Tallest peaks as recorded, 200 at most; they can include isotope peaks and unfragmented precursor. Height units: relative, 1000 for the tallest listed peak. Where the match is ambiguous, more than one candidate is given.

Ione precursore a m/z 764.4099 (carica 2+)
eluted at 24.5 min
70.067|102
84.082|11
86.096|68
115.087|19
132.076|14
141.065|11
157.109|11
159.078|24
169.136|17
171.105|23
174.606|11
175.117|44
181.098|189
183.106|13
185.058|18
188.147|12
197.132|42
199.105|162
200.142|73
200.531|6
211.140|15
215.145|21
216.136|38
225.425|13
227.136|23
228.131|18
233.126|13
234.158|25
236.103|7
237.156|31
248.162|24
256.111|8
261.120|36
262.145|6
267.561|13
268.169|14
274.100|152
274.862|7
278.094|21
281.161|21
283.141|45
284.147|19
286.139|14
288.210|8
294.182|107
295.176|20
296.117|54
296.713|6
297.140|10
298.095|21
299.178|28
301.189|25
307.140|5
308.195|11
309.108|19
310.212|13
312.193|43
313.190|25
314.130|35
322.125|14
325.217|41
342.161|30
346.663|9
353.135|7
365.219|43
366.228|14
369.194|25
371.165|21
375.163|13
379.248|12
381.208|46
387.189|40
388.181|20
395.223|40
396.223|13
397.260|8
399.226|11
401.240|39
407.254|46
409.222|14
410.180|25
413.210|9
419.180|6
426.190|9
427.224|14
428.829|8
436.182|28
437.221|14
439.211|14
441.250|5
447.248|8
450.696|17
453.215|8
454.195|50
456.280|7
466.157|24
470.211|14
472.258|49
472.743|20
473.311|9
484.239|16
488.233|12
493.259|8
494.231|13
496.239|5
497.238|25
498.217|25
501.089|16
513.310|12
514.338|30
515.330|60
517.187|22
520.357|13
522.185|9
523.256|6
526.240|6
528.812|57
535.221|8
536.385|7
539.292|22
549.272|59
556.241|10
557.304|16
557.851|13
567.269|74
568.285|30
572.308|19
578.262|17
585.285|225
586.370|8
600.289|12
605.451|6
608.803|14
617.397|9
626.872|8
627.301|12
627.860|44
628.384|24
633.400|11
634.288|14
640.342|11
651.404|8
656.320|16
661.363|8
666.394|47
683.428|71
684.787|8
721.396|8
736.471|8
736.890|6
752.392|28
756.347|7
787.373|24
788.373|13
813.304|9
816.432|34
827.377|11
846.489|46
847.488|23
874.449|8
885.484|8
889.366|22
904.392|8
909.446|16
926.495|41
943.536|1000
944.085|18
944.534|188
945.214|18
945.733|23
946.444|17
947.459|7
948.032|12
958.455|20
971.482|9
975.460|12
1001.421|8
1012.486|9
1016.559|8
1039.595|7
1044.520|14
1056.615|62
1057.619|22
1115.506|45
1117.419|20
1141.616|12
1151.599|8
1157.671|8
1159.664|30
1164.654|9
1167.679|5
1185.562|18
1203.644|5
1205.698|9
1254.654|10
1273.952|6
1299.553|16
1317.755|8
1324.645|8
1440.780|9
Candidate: TGDPTLPYPANLLR
Estimated confidence: almost certain
Chemical formula: C69H110N18O21 | Monoisotopic mass: 1526.8093 Da | Mass error: -2.6 ppm | Intensity explained: 57% | Bonds covered: 11 of 13 | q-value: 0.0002 | Protein's organism: Apis mellifera | Peptide ends: one end was not made by the enzyme | Residues the ladder does not order: T1-G2, N11-L12
Peak identities: 70.067: P immonium; 86.096: L/I immonium; 141.065: b2-H2O; 157.109: y1-H2O; 159.078: b2; 175.117: y1; 181.098: internal PT-H2O; 199.105: internal PT; 200.142: internal NL-CO; 211.140: internal LP; 228.131: internal NL; 233.126: internal PY-CO; 261.120: internal PY; 274.100: b3; 283.141: internal PAN; 284.147: internal PAN isotope; 288.210: y2; 294.182: internal PTL-H2O; 312.193: internal PTL; 314.130: internal DPT; 353.135: b4-H2O; 371.165: b4; 396.223: internal PANL; 427.224: internal DPTL; 454.195: b5-H2O; 472.258: y8++; 515.330: y4; 528.812: y9++; 567.269: b6-H2O; 572.308: internal PTLPY; 585.285: b6; 586.370: y5; 627.860: y11++; 666.394: y6-NH3; 683.428: y6; 827.377: b8-H2O; 846.489: y7; 847.488: y7 isotope; 926.495: y8-NH3; 943.536: y8; 944.534: y8 isotope; 1039.595: y9-NH3; 1056.615: y9; 1057.619: y9 isotope; 1157.671: y10

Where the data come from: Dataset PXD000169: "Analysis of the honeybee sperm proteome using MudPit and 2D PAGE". The sample was taken from Apis mellifera. The study catalogues the proteins of honeybee sperm. Sperm was separated from seminal fluid of pooled ejaculates from sexually mature males and analysed by 2D PAGE with LC-MS of spots and by gel-free MudPIT. The sample: material: sperm; time: adult male, 2-3 weeks after emergence; method: MudPIT, strong cation exchange then C18, Agilent QTOF. Cleaved with trypsin.